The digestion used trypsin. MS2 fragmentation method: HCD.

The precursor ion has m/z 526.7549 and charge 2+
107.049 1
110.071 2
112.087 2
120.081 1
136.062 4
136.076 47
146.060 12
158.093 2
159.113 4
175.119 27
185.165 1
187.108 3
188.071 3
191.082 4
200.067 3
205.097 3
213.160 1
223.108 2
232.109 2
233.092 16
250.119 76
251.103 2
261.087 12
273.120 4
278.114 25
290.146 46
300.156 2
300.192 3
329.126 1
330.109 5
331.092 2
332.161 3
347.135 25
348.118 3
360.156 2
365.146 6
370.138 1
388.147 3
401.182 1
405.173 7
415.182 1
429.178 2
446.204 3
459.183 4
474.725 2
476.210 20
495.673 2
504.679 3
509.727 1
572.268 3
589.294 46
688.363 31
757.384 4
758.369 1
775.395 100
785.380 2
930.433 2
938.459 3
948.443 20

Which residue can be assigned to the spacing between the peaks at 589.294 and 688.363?
Gap: 99.069 | Match: valine (V) | Residue mass: 99.068

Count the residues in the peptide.
Residue count: 9.

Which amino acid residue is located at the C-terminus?
Residue: arginine (R).

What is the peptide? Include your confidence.
* NYSVLADDR: 99%

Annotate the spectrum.
112.087	imm(R-17)
136.076	imm(Y)
158.093	y1-17
159.113	SV-28 internal
175.119	y1
185.165	VL-28 internal
187.108	SV internal
213.160	VL internal
223.108	YS-28 internal
233.092	YS-18 internal
250.119	a2
251.103	YS internal
261.087	b2-17
273.120	y2-17
278.114	b2
290.146	y2
300.156	LAD internal
300.192	SVL internal
347.135	b3-18
348.118	b3-17
365.146	b3
388.147	y3-17
405.173	y3
415.182	LADD internal
446.204	b4-18
459.183	y4-17
476.210	y4
572.268	y5-17
589.294	y5
688.363	y6
757.384	y7-18
758.369	y7-17
775.395	y7
938.459	y8

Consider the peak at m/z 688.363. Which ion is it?
The ion y6 gives the peak at m/z 688.363; it corresponds to the last 6 residues (VLADDR), charge 1+.

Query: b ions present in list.
b2 and b3.

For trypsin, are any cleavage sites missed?
None.